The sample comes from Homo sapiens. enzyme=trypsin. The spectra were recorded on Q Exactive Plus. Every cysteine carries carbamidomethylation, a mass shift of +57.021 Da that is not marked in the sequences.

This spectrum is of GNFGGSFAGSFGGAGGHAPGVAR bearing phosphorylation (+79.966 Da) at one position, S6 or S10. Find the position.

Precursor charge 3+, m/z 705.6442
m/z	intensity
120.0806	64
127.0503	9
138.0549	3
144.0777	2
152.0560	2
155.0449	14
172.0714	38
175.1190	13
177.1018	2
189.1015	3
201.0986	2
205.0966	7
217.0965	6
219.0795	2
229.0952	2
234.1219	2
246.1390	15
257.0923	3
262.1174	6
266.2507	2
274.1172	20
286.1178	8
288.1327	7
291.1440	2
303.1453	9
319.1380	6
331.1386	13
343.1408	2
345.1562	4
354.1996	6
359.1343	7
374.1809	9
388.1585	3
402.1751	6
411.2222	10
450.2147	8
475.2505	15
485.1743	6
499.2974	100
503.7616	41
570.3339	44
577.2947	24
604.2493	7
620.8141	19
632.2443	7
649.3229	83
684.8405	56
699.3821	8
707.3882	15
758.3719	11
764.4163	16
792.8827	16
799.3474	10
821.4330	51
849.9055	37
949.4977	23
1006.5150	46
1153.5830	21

S6 fits y14++ at 620.8141, y15++ at 649.3229 and y16++ at 684.8405; the alternative, S10, fails to. S6 carries the modification: GNFGGS[+79.9663]FAGSFGGAGGHAPGVAR.

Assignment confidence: 0.99
Identified fragments:
- immonium F, 120.0806
- a2, 144.0777
- b2-NH3, 155.0449
- b2, 172.0714
- y1, 175.1190
- internal-FG-CO, 177.1018
- internal-FG, 205.0966
- internal-NF-CO, 234.1219
- internal-NF, 262.1174
- a3, 291.1440
- b3, 319.1380
- y7++, 354.1996
- b4-NH3, 359.1343
- y9++, 411.2222
- y11++, 475.2505
- y5, 499.2974
- y12++, 503.7616
- y6, 570.3339
- y13++, 577.2947
- y14++, 620.8141
- y15++, 649.3229
- y16++, 684.8405
- y7, 707.3882
- y17++, 758.3719
- y8, 764.4163
- y18-H3PO4++, 792.8827
- y9, 821.4330
- y20-H3PO4++, 849.9055
- y11, 949.4977
- y12, 1006.5150
- y13, 1153.5830